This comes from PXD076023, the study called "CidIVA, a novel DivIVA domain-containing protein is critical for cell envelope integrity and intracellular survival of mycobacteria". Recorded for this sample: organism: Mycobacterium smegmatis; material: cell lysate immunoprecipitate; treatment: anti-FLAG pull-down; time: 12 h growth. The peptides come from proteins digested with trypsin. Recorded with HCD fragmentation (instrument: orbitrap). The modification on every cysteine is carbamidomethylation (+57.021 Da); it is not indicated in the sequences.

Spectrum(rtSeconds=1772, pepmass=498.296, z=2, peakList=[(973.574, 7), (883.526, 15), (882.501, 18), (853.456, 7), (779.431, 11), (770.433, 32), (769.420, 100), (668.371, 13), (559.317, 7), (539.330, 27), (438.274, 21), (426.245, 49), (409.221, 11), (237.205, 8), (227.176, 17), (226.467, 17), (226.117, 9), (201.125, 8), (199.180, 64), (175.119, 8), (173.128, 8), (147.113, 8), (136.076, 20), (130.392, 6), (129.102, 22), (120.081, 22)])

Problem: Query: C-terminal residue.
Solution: R, that is, arginine.

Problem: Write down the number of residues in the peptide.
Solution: Residues: 9.

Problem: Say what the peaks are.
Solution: 175.12 is y1 +R | 426.25 is y4 +PGP | 539.33 is y5 +I | 668.37 is y6 +E | 769.42 is y7 +T | 882.50 is y8 +L | 227.18 is b2 +IL | 409.22 is y4-NH3 | 199.18 is a2

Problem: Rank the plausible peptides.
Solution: ILTEIPGPR [near certain]

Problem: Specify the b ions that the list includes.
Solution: b2.